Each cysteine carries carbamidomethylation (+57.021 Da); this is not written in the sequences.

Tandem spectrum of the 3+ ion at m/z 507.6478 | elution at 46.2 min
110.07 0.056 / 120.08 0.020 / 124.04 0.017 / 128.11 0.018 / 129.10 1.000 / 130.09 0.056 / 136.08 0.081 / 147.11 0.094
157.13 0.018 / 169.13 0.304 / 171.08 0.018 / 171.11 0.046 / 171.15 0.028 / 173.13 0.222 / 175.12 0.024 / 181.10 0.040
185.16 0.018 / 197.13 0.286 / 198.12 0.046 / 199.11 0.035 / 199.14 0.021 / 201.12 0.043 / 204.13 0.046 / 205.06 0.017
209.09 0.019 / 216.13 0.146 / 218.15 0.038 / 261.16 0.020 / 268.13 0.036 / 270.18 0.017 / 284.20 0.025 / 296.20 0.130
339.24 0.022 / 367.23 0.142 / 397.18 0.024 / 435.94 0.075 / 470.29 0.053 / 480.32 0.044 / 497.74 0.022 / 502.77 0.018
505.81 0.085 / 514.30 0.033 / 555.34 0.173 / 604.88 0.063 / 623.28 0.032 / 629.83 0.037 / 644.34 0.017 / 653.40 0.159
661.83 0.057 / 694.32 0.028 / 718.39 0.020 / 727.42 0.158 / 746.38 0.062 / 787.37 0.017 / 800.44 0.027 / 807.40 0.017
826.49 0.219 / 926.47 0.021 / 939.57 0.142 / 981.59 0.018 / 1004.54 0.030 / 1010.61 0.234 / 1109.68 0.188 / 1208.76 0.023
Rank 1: SKPVVAIVGRPNVGK
Estimated confidence: 99%
Formula: C68H121N21O18
Calculated monoisotopic mass: 1519.9198 Da
Precursor error: +1.1 ppm
Share of listed intensity explained: 65%
Source protein: GTPase Der (der, A0A857DK78)
Explained peaks: y1-H2O (129.10), y1-NH3 (130.09), y1 (147.11), b2-H2O (198.12), b2-NH3 (199.11), y2 (204.13), b2 (216.13), internal VVA (270.18), internal VAI (284.20), internal PVV (296.20), internal PVVA (367.23), y13+++ (435.94), y9++ (470.29), internal PVVAI (480.32), y10++ (505.81), y5 (514.30), y11++ (555.34), y12++ (604.88), y13++ (653.40), y7 (727.42), y8 (826.49), y9 (939.57), y10 (1010.61), y11 (1109.68), y12 (1208.76)

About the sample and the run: Enzyme: trypsin. MS2 spectra: HCD, acquired on Orbitrap Exploris 480.